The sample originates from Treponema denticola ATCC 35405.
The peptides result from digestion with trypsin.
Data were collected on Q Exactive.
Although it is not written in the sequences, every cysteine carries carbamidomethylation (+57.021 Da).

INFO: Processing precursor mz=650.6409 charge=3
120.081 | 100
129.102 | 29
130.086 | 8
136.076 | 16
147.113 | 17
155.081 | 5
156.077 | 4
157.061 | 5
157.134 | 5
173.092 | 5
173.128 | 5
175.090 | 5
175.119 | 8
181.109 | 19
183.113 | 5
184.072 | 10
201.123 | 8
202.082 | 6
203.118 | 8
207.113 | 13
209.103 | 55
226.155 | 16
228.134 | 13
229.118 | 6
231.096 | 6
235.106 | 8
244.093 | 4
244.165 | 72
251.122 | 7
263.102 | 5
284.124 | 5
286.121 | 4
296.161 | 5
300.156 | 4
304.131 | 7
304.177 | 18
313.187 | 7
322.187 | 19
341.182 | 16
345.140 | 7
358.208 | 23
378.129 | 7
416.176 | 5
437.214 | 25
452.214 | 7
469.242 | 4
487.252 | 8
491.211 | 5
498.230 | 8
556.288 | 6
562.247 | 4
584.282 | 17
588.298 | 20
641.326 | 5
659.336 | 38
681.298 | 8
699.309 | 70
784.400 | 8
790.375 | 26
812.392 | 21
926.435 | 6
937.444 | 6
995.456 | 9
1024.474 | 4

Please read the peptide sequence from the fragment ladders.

With m/z 650.6409 and charge 3+, the precursor has a neutral mass of 1948.901 Da.

y series, read from the C-terminus, beginning at water plus a proton (19.018):
y1 147.113: +128.095 = K
y2 244.165: +97.052 = P
y3 358.208: +114.043 = N
y4 487.252: +129.044 = E
y5 588.298: +101.046 = T
y6 659.336: +71.038 = A
y7 790.375: +131.039 = M
y8 937.444: +147.069 = F
y9 1024.474: +87.030 = S
Remainder from the last y ion to MH+: 925.43 = a gap, not read here

b ions, from the N-terminus, starting at a proton (1.007):
b2 209.103: +208.096 = a gap, perhaps A + H
b3 322.187: +113.084 = L/I
b4 437.214: +115.027 = D
b5 584.282: +147.068 = F
b6 699.309: +115.027 = D
b7 812.392: +113.083 = L/I
b8 926.435: +114.043 = N

So far the sequence reads [208.096 Da]LDFDLNSFMATENPK, with masses in place of the unread parts. Mass does not tell L from I, so L stands for either.

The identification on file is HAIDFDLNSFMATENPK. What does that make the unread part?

208.096: HA, 208.096 by calculation
Peptide mass: 1948.899 Da (calculated).

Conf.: very strong, 99%
Annotation:
120.08 → imm(F)
129.10 → y1-H2O
130.09 → y1-NH3
147.11 → y1
155.08 → internal AT-H2O
173.09 → internal AT
181.11 → a2
184.07 → internal NS-H2O
201.12 → internal ID-CO
202.08 → internal NS
207.11 → internal SF-CO
209.10 → b2
226.16 → y2-H2O
228.13 → internal LN
229.12 → internal ID
231.10 → internal TE
235.11 → internal SF
244.09 → internal EN
244.17 → y2
263.10 → internal DF
286.12 → internal MAT-H2O
300.16 → internal AID
304.13 → internal MAT
304.18 → b3-H2O
322.19 → b3
341.18 → y3-NH3
345.14 → internal TEN
358.21 → y3
378.13 → internal DFD
416.18 → internal ATEN
437.21 → b4
469.24 → y4-H2O
487.25 → y4
491.21 → internal IDFD
498.23 → b9-H2O^2
556.29 → a5
584.28 → b5
588.30 → y5
641.33 → y6-H2O
659.34 → y6
681.30 → b6-H2O
699.31 → b6
784.40 → a7
790.38 → y7
812.39 → b7
926.44 → b8
937.44 → y8
995.46 → b9-H2O
1024.47 → y9